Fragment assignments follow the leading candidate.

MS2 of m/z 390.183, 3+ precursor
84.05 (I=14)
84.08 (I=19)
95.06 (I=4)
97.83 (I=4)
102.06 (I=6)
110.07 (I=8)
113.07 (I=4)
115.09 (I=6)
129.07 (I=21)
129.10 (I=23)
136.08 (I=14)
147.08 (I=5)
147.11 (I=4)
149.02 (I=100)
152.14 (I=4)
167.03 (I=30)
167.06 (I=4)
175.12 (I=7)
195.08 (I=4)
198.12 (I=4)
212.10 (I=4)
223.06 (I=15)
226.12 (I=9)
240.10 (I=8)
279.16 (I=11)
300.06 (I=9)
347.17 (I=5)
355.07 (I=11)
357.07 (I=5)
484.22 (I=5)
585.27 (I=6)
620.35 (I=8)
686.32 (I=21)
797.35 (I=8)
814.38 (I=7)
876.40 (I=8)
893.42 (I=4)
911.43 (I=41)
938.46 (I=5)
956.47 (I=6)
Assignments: {"175.12": "y1 +R", "347.17": "y3 +GD", "484.22": "y4 +H", "585.27": "y5 +T", "686.32": "y6 +T", "814.38": "y7 +Q", "911.43": "y8 +P", "797.35": "y7-NH3", "893.42": "y8-H2O", "240.10": "b2-H2O", "102.06": "a1", "84.05": "imm(E-H2O)", "110.07": "imm(H)"}
Candidates, best first:
* EQPQTTHGDR, very high, 99%
Intensity explained: 29%
Cleavages seen: 7 of 9
Source protein: Peptidase family M1 (SAMN05444388_101750, A0A1M5H924)
Residues: 443-452
Taxon: Flavobacterium johnsoniae

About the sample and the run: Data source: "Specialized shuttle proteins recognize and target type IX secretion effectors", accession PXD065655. The biological source of the sample is Flavobacterium johnsoniae. The digest was prepared with trypsin. Spectrometer: Q Exactive Plus. Charge deconvolution was applied to those fragments whose charge was readable.